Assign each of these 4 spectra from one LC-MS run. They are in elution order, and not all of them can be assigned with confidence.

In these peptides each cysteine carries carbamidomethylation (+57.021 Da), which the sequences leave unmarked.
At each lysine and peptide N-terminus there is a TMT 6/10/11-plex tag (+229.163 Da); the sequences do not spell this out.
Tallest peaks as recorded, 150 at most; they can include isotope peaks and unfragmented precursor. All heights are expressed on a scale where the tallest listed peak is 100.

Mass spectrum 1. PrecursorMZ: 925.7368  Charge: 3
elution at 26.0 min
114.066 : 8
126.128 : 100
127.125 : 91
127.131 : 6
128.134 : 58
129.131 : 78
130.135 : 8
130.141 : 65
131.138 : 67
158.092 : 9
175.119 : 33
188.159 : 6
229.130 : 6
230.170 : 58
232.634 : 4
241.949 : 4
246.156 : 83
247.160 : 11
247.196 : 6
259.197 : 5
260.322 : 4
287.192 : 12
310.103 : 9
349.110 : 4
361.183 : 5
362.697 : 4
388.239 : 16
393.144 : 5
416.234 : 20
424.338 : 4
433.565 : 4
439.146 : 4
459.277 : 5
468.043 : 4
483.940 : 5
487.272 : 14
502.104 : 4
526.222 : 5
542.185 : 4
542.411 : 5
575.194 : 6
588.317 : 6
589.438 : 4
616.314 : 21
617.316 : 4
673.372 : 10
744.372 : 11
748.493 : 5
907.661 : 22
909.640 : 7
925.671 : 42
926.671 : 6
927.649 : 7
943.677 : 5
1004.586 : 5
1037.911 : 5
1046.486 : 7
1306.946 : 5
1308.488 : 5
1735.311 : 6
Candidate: GEAEQS[+79.9663]EEEADEEDKAEDAR
Reliability: 90%
Monoisotopic mass: 2774.1809 Da
Precursor mass error: +2.8 ppm
Backbone bonds with an ion: 8 of 19
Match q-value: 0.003
Order not shown by the fragments: S6-E17
Peak annotations:
175.119  y1
246.156  y2
361.183  y3
287.192  b1
416.234  b2
487.272  b3
616.314  b4
744.372  b5
158.092  y1-17
229.130  y2-17
259.197  a1
388.239  a2
459.277  a3
588.317  a4
673.372  internal-EDKA
230.170  tag ion
126.128  tag reporter
127.125  tag reporter
127.131  tag reporter
128.134  tag reporter
129.131  tag reporter
130.135  tag reporter
130.141  tag reporter
131.138  tag reporter
247.160  y2 iso1
617.316  b4 iso1

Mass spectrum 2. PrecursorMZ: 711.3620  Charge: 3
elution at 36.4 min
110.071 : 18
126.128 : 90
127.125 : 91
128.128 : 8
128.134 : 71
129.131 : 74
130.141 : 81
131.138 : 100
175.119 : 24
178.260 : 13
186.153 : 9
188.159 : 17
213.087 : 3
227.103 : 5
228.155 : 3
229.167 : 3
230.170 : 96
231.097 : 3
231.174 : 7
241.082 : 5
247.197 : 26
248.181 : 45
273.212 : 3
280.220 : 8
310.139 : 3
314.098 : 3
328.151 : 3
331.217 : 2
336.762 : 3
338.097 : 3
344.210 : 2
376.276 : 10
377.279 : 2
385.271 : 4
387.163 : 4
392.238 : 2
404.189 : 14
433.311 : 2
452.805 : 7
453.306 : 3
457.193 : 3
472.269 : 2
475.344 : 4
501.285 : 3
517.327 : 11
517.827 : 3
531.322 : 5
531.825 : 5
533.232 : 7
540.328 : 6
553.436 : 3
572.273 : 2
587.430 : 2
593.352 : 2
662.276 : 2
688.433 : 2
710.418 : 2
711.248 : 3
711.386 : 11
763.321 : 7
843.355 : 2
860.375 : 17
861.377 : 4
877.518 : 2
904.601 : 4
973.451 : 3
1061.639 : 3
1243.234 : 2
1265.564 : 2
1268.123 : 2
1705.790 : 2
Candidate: KLS[+79.9663]YEIPTEEGGDR
Reliability: 99%
Monoisotopic mass: 2131.0604 Da
Precursor mass error: +1.8 ppm
Backbone bonds with an ion: 9 of 13
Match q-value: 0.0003
Order not shown by the fragments: L2-S3, Y4-E5, G11-D13
Peak annotations:
175.119  y1
404.189  y4
533.232  y5
662.276  y6
763.321  y7
860.375  y8
973.451  y9
1265.564  y11
587.430  b1
387.163  y4-17
843.355  y8-17
385.271  b3-98^2+
1061.639  b5-98
531.322  b5-98^2+
310.139  internal-PTE-18
328.151  internal-PTE
457.193  internal-PTEE
230.170  tag ion
126.128  tag reporter
127.125  tag reporter
128.128  tag reporter
128.134  tag reporter
129.131  tag reporter
130.141  tag reporter
131.138  tag reporter
231.174  tag ion iso1
531.825  b5-98^2+ iso1
861.377  y8 iso1

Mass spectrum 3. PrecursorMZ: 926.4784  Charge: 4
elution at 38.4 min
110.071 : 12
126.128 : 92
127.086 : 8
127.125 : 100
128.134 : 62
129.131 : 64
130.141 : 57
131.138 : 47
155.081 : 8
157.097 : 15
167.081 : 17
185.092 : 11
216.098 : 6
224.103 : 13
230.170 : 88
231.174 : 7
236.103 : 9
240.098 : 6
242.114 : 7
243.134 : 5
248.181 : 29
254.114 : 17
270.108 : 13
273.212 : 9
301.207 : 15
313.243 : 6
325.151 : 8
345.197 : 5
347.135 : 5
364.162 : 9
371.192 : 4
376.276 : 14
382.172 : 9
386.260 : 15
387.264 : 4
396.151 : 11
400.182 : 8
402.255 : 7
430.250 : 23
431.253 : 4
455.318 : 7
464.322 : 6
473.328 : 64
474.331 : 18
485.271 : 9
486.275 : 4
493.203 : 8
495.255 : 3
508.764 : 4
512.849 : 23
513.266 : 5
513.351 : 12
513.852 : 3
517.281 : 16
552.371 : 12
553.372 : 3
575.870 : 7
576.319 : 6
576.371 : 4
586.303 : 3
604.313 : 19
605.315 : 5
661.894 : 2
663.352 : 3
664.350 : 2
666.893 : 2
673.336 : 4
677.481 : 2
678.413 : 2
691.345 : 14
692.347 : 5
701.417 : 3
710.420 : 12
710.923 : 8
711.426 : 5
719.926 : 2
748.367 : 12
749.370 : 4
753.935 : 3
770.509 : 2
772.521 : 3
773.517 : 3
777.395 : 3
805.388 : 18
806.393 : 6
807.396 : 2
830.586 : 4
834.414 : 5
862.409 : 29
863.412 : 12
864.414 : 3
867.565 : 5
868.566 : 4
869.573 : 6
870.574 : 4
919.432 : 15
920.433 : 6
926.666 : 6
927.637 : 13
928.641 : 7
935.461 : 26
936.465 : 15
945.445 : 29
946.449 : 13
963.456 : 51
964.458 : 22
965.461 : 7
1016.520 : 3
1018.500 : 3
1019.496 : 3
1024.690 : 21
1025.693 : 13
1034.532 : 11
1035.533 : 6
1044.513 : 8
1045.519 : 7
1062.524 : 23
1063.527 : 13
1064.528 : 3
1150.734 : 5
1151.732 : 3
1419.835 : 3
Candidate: AESSSGGGTVPSSAGILEQGPSPGDGS[+79.9663]PPKPK
Reliability: 99%
Monoisotopic mass: 3701.8758 Da
Precursor mass error: +2.3 ppm
Backbone bonds with an ion: 15 of 31
Order not shown by the fragments: P11-S27
Peak annotations:
376.276  y1
473.328  y2
830.586  y3
464.322  y4^2+
1024.690  y5
512.849  y5^2+
301.207  b1
430.250  b2
517.281  b3
604.313  b4
691.345  b5
748.367  b6
805.388  b7
862.409  b8
963.456  b9
1062.524  b10
455.318  y2-18
1150.734  y7-98
575.870  y7-98^2+
661.894  y9-98^2+
1419.835  y10-98
710.420  y10-98^2+
753.935  y11-98^2+
586.303  b4-18
673.336  b5-18
945.445  b9-18
1044.513  b10-18
273.212  a1
402.255  a2
576.319  a4
663.352  a5
777.395  a7
834.414  a8
935.461  a9
1034.532  a10
127.086  internal-GP-28
155.081  internal-GP
157.097  internal-PS-28
167.081  internal-PS-18
185.092  internal-PS
216.098  internal-GGT
224.103  internal-GPS-18
242.114  internal-GPS
243.134  internal-LE
270.108  internal-PGD
371.192  internal-LEQ
400.182  internal-PSSAG
513.266  internal-PSSAGI
552.371  internal-PPK
230.170  tag ion
126.128  tag reporter
127.125  tag reporter
128.134  tag reporter
129.131  tag reporter
130.141  tag reporter
131.138  tag reporter
231.174  tag ion iso1
431.253  b2 iso1
474.331  y2 iso1
513.351  y5^2+ iso1
513.852  y5^2+ iso2
553.372  internal-PPK iso1
576.371  y7-98^2+ iso1
605.315  b4 iso1
664.350  a5 iso1
692.347  b5 iso1
710.923  y10-98^2+ iso1
711.426  y10-98^2+ iso2
749.370  b6 iso1
806.393  b7 iso1
807.396  b7 iso2
863.412  b8 iso1
864.414  b8 iso2
936.465  a9 iso1
946.449  b9-18 iso1
964.458  b9 iso1
965.461  b9 iso2
1025.693  y5 iso1
1035.533  a10 iso1
1045.519  b10-18 iso1
1063.527  b10 iso1
1064.528  b10 iso2
1151.732  y7-98 iso1

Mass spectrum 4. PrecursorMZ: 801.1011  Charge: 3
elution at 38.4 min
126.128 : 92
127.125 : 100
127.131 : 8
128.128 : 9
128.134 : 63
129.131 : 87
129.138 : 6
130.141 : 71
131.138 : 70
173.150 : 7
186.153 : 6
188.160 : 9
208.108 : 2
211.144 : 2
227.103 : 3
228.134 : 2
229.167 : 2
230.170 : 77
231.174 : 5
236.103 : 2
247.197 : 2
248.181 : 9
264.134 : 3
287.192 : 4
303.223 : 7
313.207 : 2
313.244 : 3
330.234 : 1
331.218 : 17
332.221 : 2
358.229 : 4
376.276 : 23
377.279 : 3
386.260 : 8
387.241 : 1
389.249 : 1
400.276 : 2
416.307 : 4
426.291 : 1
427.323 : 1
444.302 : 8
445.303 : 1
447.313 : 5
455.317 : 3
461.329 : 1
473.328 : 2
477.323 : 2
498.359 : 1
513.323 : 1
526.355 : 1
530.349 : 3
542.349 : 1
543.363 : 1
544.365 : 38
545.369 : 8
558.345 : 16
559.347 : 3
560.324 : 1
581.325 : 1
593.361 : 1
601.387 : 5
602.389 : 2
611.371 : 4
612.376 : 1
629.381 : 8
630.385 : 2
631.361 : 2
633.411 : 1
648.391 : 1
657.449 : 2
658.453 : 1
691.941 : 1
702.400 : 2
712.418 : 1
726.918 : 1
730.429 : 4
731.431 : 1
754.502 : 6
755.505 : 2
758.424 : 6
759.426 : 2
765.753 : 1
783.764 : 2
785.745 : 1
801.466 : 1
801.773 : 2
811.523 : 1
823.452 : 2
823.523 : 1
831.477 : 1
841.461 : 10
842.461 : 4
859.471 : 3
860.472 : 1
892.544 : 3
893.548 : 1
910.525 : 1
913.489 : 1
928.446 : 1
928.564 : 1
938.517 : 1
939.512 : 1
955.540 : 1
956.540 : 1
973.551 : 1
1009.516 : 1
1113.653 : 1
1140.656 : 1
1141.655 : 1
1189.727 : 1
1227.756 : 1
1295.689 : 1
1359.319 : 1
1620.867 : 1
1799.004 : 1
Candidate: TLNAETPKS[+79.9663]S[+79.9663]PLPAK
Reliability: 45%
Other candidates: TLNAET[+79.9663]PKSS[+79.9663]PLPAK 40%
These differ only in where the modification sits.
Peak annotations (first sequence):
376.276  y1
447.313  y2
544.365  y3
657.449  y4
754.502  y5
331.218  b1
444.302  b2
558.345  b3
629.381  b4
758.424  b5
859.471  b6
526.355  y3-18
823.523  y6-98
426.291  b2-18
611.371  b4-18
841.461  b6-18
938.517  b7-18
648.391  b8-18^2+
303.223  a1
416.307  a2
530.349  a3
601.387  a4
730.429  a5
831.477  a6
211.144  internal-PL
228.134  internal-LN
427.323  internal-PK-28
455.317  internal-PK
230.170  tag ion
126.128  tag reporter
127.125  tag reporter
127.131  tag reporter
128.128  tag reporter
128.134  tag reporter
129.131  tag reporter
129.138  tag reporter
130.141  tag reporter
131.138  tag reporter
231.174  tag ion iso1
332.221  b1 iso1
377.279  y1 iso1
445.303  b2 iso1
545.369  y3 iso1
559.347  b3 iso1
602.389  a4 iso1
612.376  b4-18 iso1
630.385  b4 iso1
658.453  y4 iso1
731.431  a5 iso1
755.505  y5 iso1
759.426  b5 iso1
842.461  b6-18 iso1
860.472  b6 iso1

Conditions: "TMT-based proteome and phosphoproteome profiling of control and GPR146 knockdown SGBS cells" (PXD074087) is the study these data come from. The sample material stems from Homo sapiens. Urea lysis, TCEP/chloroacetamide, Lys-C/trypsin digestion, HLB desalting; TiO2 phosphopeptide enrichment; TMT6plex labelling, pooling, high-pH RP fractionation; nLC1000 with 50 cm EasySpray C18, 70 min gradient, Orbitrap Fusion Lumos DDA positive mode, HCD. Recorded for this sample: strain: SGBS; material: preadipocyte cells; extract: TiO2-enriched phosphopeptides; multiplexed conditions: control and GPR146 knockdown, 3 replicates each. Proteins were cut into peptides with trypsin. Mass spectrometer Orbitrap Fusion Lumos, fragmentation HCD.